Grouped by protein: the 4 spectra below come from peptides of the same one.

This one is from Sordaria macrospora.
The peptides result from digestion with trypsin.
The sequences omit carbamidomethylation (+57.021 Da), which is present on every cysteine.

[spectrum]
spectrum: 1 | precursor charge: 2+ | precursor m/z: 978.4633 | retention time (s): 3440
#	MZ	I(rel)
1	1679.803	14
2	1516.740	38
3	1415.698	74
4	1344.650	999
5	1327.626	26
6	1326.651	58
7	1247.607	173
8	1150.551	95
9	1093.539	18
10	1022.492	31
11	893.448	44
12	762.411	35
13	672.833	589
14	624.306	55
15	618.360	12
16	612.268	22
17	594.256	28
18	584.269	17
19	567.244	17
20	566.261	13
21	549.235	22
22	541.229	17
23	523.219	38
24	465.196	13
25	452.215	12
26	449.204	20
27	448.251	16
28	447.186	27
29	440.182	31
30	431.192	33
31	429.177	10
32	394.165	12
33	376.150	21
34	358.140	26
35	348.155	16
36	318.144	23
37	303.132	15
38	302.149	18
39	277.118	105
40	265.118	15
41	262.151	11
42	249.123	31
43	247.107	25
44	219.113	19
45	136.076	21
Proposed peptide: FEYTAPPGAEMGSGISVSR
Probability: 0.99
Alternatives: none
Ions assigned: 262.151 -> y2 | 448.251 -> y4 | 618.360 -> y6 | 762.411 -> y8 | 893.448 -> y9 | 1022.492 -> y10 | 1093.539 -> y11 | 1150.551 -> y12 | 1247.607 -> y13 | 624.306 -> y13++ | 1344.650 -> y14 | 672.833 -> y14++ | 1415.698 -> y15 | 1516.740 -> y16 | 1679.803 -> y17 | 277.118 -> b2 | 440.182 -> b3 | 541.229 -> b4 | 612.268 -> b5 | 1326.651 -> y14-H2O | 1327.626 -> y14-NH3 | 523.219 -> b4-H2O | 594.256 -> b5-H2O | 249.123 -> a2 | 584.269 -> a5 | 247.107 -> internal YT-H2O | 265.118 -> internal YT | 452.215 -> internal PPGAE | 465.196 -> internal EYTA | 136.076 -> Y immonium

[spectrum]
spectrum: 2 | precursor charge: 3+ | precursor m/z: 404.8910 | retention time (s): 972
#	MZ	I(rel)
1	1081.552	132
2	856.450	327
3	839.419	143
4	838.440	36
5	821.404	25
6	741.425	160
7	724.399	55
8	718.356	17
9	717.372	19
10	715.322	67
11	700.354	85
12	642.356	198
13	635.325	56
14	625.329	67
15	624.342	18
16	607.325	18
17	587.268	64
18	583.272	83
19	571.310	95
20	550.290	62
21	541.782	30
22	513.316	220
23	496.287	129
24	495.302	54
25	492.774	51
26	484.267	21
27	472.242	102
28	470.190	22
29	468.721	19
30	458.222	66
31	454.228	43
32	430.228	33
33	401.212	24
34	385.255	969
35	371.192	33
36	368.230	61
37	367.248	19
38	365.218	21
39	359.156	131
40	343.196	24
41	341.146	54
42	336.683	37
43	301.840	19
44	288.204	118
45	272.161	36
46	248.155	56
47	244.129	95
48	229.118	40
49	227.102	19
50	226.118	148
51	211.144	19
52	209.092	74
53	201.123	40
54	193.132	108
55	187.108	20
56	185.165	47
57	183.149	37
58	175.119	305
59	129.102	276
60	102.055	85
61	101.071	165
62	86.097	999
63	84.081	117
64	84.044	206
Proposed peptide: IDKDVEQPLR
Probability: 0.99
Alternatives: none
Ions assigned: 175.119 -> y1 | 288.204 -> y2 | 385.255 -> y3 | 193.132 -> y3++ | 513.316 -> y4 | 642.356 -> y5 | 741.425 -> y6 | 856.450 -> y7 | 492.774 -> y8++ | 550.290 -> y9++ | 229.118 -> b2 | 472.242 -> b4 | 571.310 -> b5 | 700.354 -> b6 | 367.248 -> y3-H2O | 368.230 -> y3-NH3 | 495.302 -> y4-H2O | 496.287 -> y4-NH3 | 624.342 -> y5-H2O | 625.329 -> y5-NH3 | 724.399 -> y6-NH3 | 838.440 -> y7-H2O | 839.419 -> y7-NH3 | 484.267 -> y8-NH3++ | 541.782 -> y9-NH3++ | 454.228 -> b4-H2O | 201.123 -> a2 | 183.149 -> internal PL-CO | 211.144 -> internal PL | 226.118 -> internal QP | 244.129 -> internal DK | 343.196 -> internal KDV | 359.156 -> internal DKD | 458.222 -> internal DKDV | 84.044 -> E-H2O immonium | 84.081 -> K-NH3 immonium | 86.097 -> L/I immonium | 101.071 -> Q immonium | 102.055 -> E immonium

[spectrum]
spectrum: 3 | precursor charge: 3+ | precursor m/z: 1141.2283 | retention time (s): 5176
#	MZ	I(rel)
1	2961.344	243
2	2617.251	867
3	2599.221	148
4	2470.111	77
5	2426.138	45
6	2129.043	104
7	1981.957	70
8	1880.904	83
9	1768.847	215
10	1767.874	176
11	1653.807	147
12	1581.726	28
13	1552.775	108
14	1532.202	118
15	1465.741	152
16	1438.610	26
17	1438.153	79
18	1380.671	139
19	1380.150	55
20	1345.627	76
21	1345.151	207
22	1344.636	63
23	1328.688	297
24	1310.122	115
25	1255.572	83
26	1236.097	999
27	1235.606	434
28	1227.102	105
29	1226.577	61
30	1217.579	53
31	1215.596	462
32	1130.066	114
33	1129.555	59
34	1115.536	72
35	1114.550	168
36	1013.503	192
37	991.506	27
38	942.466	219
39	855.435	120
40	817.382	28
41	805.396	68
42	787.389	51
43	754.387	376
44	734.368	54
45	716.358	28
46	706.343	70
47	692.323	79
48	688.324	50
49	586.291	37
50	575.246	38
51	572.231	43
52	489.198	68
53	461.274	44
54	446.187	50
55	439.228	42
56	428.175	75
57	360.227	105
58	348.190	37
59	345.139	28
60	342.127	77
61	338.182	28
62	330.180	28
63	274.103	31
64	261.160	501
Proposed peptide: LFVTSDAAFPDEFTINTSHLTTASTPAFTYR
Probability: 0.99
Alternatives: none
Ions assigned: 338.182 -> y2 | 439.228 -> y3 | 586.291 -> y4 | 754.387 -> y6 | 855.435 -> y7 | 942.466 -> y8 | 1013.503 -> y9 | 1114.550 -> y10 | 1215.596 -> y11 | 1328.688 -> y12 | 1465.741 -> y13 | 1552.775 -> y14 | 1653.807 -> y15 | 1767.874 -> y16 | 991.506 -> y18++ | 2129.043 -> y19 | 1129.555 -> y20++ | 1235.606 -> y22++ | 2617.251 -> y23 | 1344.636 -> y24++ | 1380.150 -> y25++ | 2961.344 -> y27 | 261.160 -> b2 | 360.227 -> b3 | 461.274 -> b4 | 734.368 -> b7 | 805.396 -> b8 | 1768.847 -> b16 | 1226.577 -> y22-H2O++ | 1227.102 -> y22-NH3++ | 2599.221 -> y23-H2O | 716.358 -> b7-H2O | 787.389 -> b8-H2O | 274.103 -> internal SDA | 330.180 -> internal FVT-H2O | 342.127 -> internal PDE | 345.139 -> internal SDAA | 348.190 -> internal FVT | 489.198 -> internal FPDE | 1130.066 -> y20++ M+1

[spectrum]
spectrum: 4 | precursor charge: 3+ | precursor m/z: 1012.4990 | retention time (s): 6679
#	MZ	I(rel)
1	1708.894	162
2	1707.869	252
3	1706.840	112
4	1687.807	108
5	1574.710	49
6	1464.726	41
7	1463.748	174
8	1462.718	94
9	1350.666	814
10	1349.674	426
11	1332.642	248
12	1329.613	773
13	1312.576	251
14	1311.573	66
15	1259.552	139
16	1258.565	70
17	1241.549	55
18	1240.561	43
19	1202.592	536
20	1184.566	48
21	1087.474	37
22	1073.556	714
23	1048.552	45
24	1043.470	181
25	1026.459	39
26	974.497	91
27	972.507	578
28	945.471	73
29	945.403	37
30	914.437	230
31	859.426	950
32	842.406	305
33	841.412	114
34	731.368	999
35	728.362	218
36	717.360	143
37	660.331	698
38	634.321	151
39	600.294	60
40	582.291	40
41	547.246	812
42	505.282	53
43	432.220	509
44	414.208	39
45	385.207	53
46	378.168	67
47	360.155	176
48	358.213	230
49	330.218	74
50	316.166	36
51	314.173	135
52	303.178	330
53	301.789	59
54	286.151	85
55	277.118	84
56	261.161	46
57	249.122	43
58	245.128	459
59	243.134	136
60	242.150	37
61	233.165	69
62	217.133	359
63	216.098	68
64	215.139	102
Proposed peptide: LEAASQQWESQAPFIFETLQALDEQR
Probability: 0.99
Alternatives: none
Ions assigned: 303.178 -> y2 | 432.220 -> y3 | 547.246 -> y4 | 660.331 -> y5 | 731.368 -> y6 | 859.426 -> y7 | 972.507 -> y8 | 1073.556 -> y9 | 1202.592 -> y10 | 1349.674 -> y11 | 243.134 -> b2 | 314.173 -> b3 | 385.207 -> b4 | 600.294 -> b6 | 728.362 -> b7 | 914.437 -> b8 | 1043.470 -> b9 | 1258.565 -> b11 | 1329.613 -> b12 | 286.151 -> y2-NH3 | 414.208 -> y3-H2O | 841.412 -> y7-H2O | 842.406 -> y7-NH3 | 1332.642 -> y11-NH3 | 582.291 -> b6-H2O | 1026.459 -> b9-NH3 | 1240.561 -> b11-H2O | 1241.549 -> b11-NH3 | 1312.576 -> b12-NH3 | 215.139 -> a2 | 216.098 -> internal SQ | 217.133 -> internal PF-CO | 233.165 -> internal FI-CO | 242.150 -> internal LQ | 245.128 -> internal PF | 249.122 -> internal FE-CO | 261.161 -> internal FI | 277.118 -> internal FE | 316.166 -> internal APF | 358.213 -> internal PFI | 360.155 -> internal FET-H2O | 378.168 -> internal FET | 505.282 -> internal PFIF | 634.321 -> internal PFIFE

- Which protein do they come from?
  MHD domain-containing protein (SMACR_08954, A0A8S8ZF11).

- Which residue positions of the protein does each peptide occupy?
  IDKDVEQPLR (105-114), LEAASQQWESQAPFIFETLQALDEQR (168-193), LFVTSDAAFPDEFTINTSHLTTASTPAFTYR (665-695), FEYTAPPGAEMGSGISVSR (813-831).

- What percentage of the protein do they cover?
  They cover 86 of 886 residues (10%).